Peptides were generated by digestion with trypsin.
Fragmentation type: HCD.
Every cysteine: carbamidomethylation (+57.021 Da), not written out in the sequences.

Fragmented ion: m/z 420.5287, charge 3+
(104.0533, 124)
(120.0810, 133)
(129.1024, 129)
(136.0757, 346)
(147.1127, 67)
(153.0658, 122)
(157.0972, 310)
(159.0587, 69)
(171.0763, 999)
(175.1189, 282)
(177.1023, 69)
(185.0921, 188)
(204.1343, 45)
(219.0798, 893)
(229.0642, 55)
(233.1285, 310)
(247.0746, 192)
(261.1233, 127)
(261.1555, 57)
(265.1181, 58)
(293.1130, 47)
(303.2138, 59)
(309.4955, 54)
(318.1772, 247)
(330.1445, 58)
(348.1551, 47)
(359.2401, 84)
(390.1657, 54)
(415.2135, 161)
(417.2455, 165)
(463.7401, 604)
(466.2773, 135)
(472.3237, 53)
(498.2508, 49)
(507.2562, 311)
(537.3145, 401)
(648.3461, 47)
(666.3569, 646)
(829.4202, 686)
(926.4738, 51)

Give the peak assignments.
175.1189 y1 +R, 303.2138 y2 +K, 466.2773 y3 +Y, 537.3145 y4 +A, 666.3569 y5 +E, 829.4202 y6 +Y, 415.2135 y6++, 926.4738 y7 +P, 463.7401 y7++, 309.4955 y7+++, 507.2562 y8++ +S, 247.0746 b2 +DM, 648.3461 y5-H2O, 498.2508 y8-H2O++, 229.0642 b2-H2O, 219.0798 a2, 157.0972 int. SP-CO, 185.0921 int. SP, 233.1285 int. PY-CO, 261.1233 int. PY, 265.1181 int. YE-CO, 293.1130 int. YE, 330.1445 int. SPY-H2O, 348.1551 int. SPY, 390.1657 int. PYE, 104.0533 Imm-M, 136.0757 Imm-Y

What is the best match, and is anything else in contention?
DMSPYEAYKR (secure)